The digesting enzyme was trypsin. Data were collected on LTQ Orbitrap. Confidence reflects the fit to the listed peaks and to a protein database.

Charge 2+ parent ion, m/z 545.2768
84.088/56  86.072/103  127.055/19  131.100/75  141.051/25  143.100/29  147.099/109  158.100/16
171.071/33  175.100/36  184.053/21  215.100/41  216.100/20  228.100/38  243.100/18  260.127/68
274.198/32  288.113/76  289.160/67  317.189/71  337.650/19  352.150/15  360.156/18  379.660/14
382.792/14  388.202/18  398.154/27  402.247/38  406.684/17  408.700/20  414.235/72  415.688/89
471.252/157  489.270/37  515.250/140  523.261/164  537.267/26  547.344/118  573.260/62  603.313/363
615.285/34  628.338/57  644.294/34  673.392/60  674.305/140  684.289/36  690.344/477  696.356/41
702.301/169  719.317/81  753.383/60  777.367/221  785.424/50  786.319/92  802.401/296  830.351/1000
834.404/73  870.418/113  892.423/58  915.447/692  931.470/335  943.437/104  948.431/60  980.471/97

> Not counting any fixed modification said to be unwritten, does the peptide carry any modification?
Modified: yes (carbamidomethylation on the N-terminus).

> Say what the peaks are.
| m/z | ion |
|---|---|
| 260.127 | a2 |
| 288.113 | b2 |
| 406.684 | b6-18^2 |
| 415.688 | b6^2 |
| 573.260 | b4 |
| 673.392 | y5 |
| 674.305 | a5 |
| 684.289 | b5-18 |
| 702.301 | b5 |
| 785.424 | y6-17 |
| 830.351 | b6 |
| 915.447 | a7 |
| 931.470 | y7 |
| 943.437 | b7 |

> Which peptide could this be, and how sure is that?
[Carbamidomethyl]-TEEREQIK - probable, 90%

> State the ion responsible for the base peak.
Ion: b6. m/z: 830.351. Corresponds to the first 6 residues (TEEREQ), charge 1+.

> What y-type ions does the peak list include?
y5 and y7.

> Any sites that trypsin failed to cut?
1 missed: after R4.